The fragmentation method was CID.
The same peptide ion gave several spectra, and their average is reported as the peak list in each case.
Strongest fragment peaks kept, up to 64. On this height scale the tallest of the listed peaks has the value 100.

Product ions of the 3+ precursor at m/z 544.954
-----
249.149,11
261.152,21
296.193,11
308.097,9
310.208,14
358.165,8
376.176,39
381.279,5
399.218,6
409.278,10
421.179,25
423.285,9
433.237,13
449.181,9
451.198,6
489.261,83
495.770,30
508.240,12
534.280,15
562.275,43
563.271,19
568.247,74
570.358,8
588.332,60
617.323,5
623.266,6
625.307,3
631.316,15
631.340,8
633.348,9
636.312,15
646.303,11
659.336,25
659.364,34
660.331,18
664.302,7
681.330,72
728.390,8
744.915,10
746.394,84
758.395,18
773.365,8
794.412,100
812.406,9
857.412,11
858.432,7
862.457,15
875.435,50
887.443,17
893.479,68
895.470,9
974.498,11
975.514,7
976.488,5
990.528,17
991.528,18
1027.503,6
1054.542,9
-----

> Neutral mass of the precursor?
1631.840 Da, the result of (m/z minus 1.00728) times 3.

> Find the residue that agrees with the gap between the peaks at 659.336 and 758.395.
The difference is 99.059, which corresponds to valine (V), residue mass 99.068.

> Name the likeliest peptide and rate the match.
LYGVEPVESAVLN(deam)GGK
Est. probability: 99%

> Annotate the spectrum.
| m/z | ion |
|---|---|
| 261.152 | y3 |
| 376.176 | y4 |
| 489.261 | y5 |
| 588.332 | y6 |
| 659.364 | y7 |
| 746.394 | y8 |
| 875.435 | y9 |
| 433.237 | b4 |
| 562.275 | b5 |
| 659.336 | b6 |
| 758.395 | b7 |
| 887.443 | b8 |
| 974.498 | b9 |
| 358.165 | y4-H2O |
| 728.390 | y8-H2O |
| 857.412 | y9-H2O |
| 858.432 | y9-NH3 |
| 1054.542 | y11-NH3 |
| 1027.503 | b10-H2O |
| 249.149 | a2 |
| 534.280 | a5 |
| 631.340 | a6 |
| 399.218 | int. AVLN(deam) |
| 563.271 | b5 isotope |
| 660.331 | b6 isotope |
| 975.514 | b9 isotope |

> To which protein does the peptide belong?
Cysteine synthase (P80608), residues 205 to 220.

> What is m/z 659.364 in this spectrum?
Peak m/z 659.364 -> y7: the last 7 residues (AVLNGGK), charge 1+.

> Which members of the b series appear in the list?
b4, b5, b6, b7, b8 and b9.